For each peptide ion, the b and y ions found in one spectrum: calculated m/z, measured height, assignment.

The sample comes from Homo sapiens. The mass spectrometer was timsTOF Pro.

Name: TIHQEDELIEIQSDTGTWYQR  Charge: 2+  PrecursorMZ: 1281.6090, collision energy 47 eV
303.178 691 y2
352.198 839 b3
466.241 999 y3
480.257 801 b4
609.299 814 b5
652.320 123 y4
724.326 123 b6
753.368 691 y5
810.389 284 y6
853.369 370 b7
911.437 654 y7
966.453 370 b8
1026.464 542 y8
1079.537 826 b9
1113.496 333 y9
1208.579 148 b10
1651.781 703 b14

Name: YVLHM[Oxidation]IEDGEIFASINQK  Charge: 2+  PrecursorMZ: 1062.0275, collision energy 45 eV
263.139 999 b2
389.214 481 y3
502.298 851 y4
513.282 654 b4
589.330 715 y5
660.317 444 b5
660.367 481 y6
807.436 247 y7
902.444 271 b7
1350.654 938 y12
1463.688 123 b12
1463.738 136 y13

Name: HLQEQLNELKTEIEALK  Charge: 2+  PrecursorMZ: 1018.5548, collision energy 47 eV
508.251 634 b4
573.361 999 y5
636.310 761 b5
749.394 666 b6
931.546 380 y8
992.480 460 b8
1233.659 967 b10
1657.901 365 y14

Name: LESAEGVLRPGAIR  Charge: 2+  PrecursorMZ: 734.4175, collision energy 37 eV
243.134 812 b2
513.314 999 y5
686.336 468 b7
782.500 572 y7
955.521 364 b9

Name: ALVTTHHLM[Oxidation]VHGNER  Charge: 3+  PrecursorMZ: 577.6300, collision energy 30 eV
284.197 321 b3
306.646 364 y5^2
418.204 450 y3
429.698 376 y7^2
475.226 574 y4
486.240 487 y8^2
554.769 999 y9^2
560.303 389 b10^2
612.285 549 y5
623.299 432 y10^2
623.351 259 b6
673.823 561 y11^2
711.353 253 y6
724.347 579 y12^2
760.410 62 b7
773.881 401 y13^2
858.389 370 y7
873.494 247 b8
971.473 142 y8
1108.532 382 y9
1245.591 216 y10

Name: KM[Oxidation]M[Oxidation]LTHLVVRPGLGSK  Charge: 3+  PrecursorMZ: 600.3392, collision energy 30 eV
234.145 468 y2
291.166 475 y3
319.156 831 b5^2
387.685 936 b6^2
407.251 587 y8^2
444.228 440 b7^2
456.785 475 y9^2
461.272 419 y5
493.762 412 b8^2
513.327 517 y10^2
536.257 175 b4
558.325 657 y6
581.856 999 y11^2
632.380 461 y12^2
637.305 280 b5
688.922 426 y13^2
698.384 224 b12^2
714.426 845 y7
762.440 936 y14^2
774.364 265 b6
813.494 657 y8
912.562 161 y9
1025.647 545 y10

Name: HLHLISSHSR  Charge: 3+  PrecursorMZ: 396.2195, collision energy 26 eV
200.109 407 y3^2
243.625 238 y4^2
251.150 635 b2
262.151 373 y2
351.208 393 b6^2
388.209 975 b3
399.210 301 y3
486.242 340 y4
501.293 359 b4
573.274 999 y5
614.377 107 b5
686.358 621 y6
799.442 543 y7

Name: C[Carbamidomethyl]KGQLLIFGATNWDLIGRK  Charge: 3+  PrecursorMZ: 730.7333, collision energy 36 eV
289.133 753 b2
360.235 444 y3
473.319 404 y4
474.213 404 b4
480.770 682 b8^2
551.804 626 y9^2
586.404 999 y5
587.297 357 b5
587.322 428 y10^2
595.324 602 b11^2
615.833 523 y11^2
652.345 500 b12^2
689.367 753 y12^2
700.381 817 b6
701.430 745 y6
802.898 500 b14^2
813.465 293 b7
858.993 254 y15^2
887.510 555 y7
951.533 587 y17^2
960.534 380 b8
1001.553 555 y8
1017.555 182 b9
1088.592 206 b10
1102.600 380 y9
1173.637 103 y10
1230.659 166 y11
1377.727 174 y12

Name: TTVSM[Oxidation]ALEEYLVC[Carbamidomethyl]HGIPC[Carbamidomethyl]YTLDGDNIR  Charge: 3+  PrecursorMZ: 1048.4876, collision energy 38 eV
302.171 174 b3
536.238 268 b5
574.294 456 y5
607.276 210 b6
662.304 999 y11^2
689.321 87 y6
720.360 413 b7
802.405 434 y7
815.886 442 y14^2
825.879 688 b14^2
849.402 282 b8
854.389 521 b15^2
895.901 470 y15^2
903.453 159 y8
910.932 528 b16^2
1001.977 637 y17^2
1066.516 94 y9
1083.509 348 y18^2
1148.030 181 y19^2
1212.552 369 y20^2
1269.094 195 y21^2
1304.612 478 y22^2
1314.095 413 b23^2
1323.600 652 y11
1378.130 268 y23^2
1421.646 340 y24^2
1471.180 217 y25^2
1521.704 152 y26^2

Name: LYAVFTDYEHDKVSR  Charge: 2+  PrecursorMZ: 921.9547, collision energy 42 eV
348.192 925 b3
447.260 999 b4
489.314 370 y4
594.329 555 b5
604.341 906 y5
695.376 796 b6
741.400 851 y6
810.403 906 b7
870.443 426 y7
1033.506 870 y8
1148.533 980 y9
1249.581 629 y10
1354.595 407 b11
1396.649 740 y11
1566.755 666 y13

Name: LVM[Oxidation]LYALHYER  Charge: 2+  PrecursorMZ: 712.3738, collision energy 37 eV
213.160 231 b2
304.162 238 y2
360.195 938 b3
467.225 615 y3
473.279 244 b4
604.284 560 y4
636.343 262 b5
707.380 329 b6
717.368 999 y5
788.405 280 y6
820.464 384 b7
951.468 639 y7
957.523 323 b8
1064.552 280 y8
1211.588 140 y9

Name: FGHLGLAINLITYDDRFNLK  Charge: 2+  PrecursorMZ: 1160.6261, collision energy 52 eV
342.156 846 b3
455.240 799 b4
512.262 999 b5
521.308 470 y4
625.346 306 b6
677.409 635 y5
696.383 670 b7
792.436 235 y6
809.467 282 b8
907.463 552 y7
923.510 564 b9
1036.594 329 b10
1070.526 470 y8
1149.678 153 b11
1171.574 681 y9
1250.726 129 b12
1284.658 611 y10